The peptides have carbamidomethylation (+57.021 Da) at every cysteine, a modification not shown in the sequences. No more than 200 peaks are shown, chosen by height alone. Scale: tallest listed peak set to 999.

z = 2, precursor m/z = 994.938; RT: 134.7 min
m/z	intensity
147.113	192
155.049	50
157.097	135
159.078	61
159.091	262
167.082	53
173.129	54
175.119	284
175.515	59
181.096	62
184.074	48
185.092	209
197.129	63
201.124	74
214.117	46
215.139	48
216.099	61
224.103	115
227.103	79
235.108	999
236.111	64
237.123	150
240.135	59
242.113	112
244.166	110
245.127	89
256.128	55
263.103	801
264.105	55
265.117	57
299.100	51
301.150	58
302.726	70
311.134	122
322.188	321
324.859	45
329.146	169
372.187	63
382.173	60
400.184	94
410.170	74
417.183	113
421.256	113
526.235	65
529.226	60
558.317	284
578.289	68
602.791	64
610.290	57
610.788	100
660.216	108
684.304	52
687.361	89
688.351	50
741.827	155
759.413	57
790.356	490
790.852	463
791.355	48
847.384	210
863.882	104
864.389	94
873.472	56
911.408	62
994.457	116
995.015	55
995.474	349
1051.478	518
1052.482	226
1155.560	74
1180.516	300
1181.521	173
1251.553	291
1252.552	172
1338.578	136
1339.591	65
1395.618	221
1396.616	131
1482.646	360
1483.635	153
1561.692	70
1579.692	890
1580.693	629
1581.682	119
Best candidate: DFFPSGSAEGFCEHVFR, probability 0.99
Chemical formula: C90H121N23O27S | Theoretical neutral mass: 1987.8523 Da | Intensity explained: 74% | Cleavages seen: 14 of 16 | Protein: Neuronal calcium sensor 2 (ncs-2, P36609) | Protein positions: 56-72 | Taxon: Caenorhabditis elegans | Residues whose order the peaks leave open: D1-F2, G10-F11
Fragment assignments: 157.097 int PS-CO | 159.078 int SA | 167.082 int PS-H2O | 175.119 y_1 | 185.092 int PS | 216.099 int GSA | 224.103 int PSG-H2O | 235.108 a_2 | 236.111 a_2 13C | 242.113 int PSG | 245.127 int FP | 263.103 b_2 | 264.105 b_2 13C | 322.188 y_2 | 329.146 int PSGS | 382.173 a_3 | 400.184 int PSGSA | 410.170 b_3 | 421.256 y_3 | 526.235 y_8²⁺ | 529.226 int PSGSAE | 558.317 y_4 | 687.361 y_5 | 741.827 y_13²⁺ | 790.356 y_14²⁺ | 790.852 y_14²⁺ 13C | 791.355 y_14²⁺ 13C2 | 847.384 y_6 | 863.882 y_15²⁺ | 864.389 y_15²⁺ 13C | 1051.478 y_8 | 1052.482 y_8 13C | 1180.516 y_9 | 1181.521 y_9 13C | 1251.553 y_10 | 1252.552 y_10 13C | 1338.578 y_11 | 1339.591 y_11 13C | 1395.618 y_12 | 1396.616 y_12 13C | 1482.646 y_13 | 1561.692 y_14-H2O | 1579.692 y_14 | 1580.693 y_14 13C

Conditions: Species listed for the study: Caenorhabditis elegans and Homo sapiens. The digest was prepared with trypsin. For these measurements the instrument was Q Exactive HF and fragmentation was done by HCD.